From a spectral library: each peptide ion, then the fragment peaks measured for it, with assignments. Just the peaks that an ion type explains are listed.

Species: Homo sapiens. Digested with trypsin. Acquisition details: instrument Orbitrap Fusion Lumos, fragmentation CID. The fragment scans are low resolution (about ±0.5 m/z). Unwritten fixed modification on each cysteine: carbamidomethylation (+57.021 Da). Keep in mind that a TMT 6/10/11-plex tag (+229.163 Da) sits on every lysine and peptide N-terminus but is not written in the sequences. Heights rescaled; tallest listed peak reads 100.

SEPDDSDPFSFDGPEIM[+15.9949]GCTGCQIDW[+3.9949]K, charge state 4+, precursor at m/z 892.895
376.3 (9) y1
446.3 (13) b2
536.9 (19) b8^2
566.4 (17) y2
610.4 (10) b9^2
621.0 (7) y8^2
681.4 (42) y3
682.4 (13) y3 iso1
729.4 (22) y10^2
773.3 (6) b5
776.5 (6) y4-H2O
794.5 (14) y4
803.1 (62) y11^2
813.3 (13) b13^2
859.7 (36) y12^2
926.6 (7) b15^2
972.7 (88) y14^2
975.4 (92) b7
976.4 (32) b7 iso1
983.1 (20) b16^2
1001.2 (100) y15^2
1047.6 (7) b17-H2O^2
1049.6 (10) y16-H2O^2
1056.4 (6) b17^2
1058.7 (89) y16^2
1123.3 (11) y17-H2O^2
1132.2 (35) y17^2
1166.7 (7) y18-H2O^2
1175.8 (24) y18^2
1219.5 (23) b9
1220.6 (10) b9 iso1
1288.6 (14) b10-H2O or y20-H2O^2
1297.9 (7) y20^2
1306.6 (6) b10
1453.6 (6) b11
1568.6 (7) b12
1569.6 (6) b12 iso1
Confidence in the match: 0.90

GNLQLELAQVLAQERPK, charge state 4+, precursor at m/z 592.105
376.3 (12) y1
378.3 (10) b5^2
379.7 (24) y4^2
433.3 (9) y9^3
442.8 (21) b6^2
443.9 (33) y5^2
473.4 (38) y2
474.4 (8) y2 iso1
479.3 (58) y6^2
499.5 (51) b7^2
535.0 (55) b8^2
536.0 (87) y7^2
575.6 (9) y13^3
585.6 (31) y8^2
642.4 (11) b4
648.5 (100) b10^2
685.1 (42) y10^2
705.1 (64) b11^2
740.6 (42) b12^2
755.4 (5) b5
804.5 (4) b13^2
862.7 (10) y13^2
884.5 (18) b6
885.6 (7) b6 iso1
1068.6 (4) b8
Confidence in the match: 0.99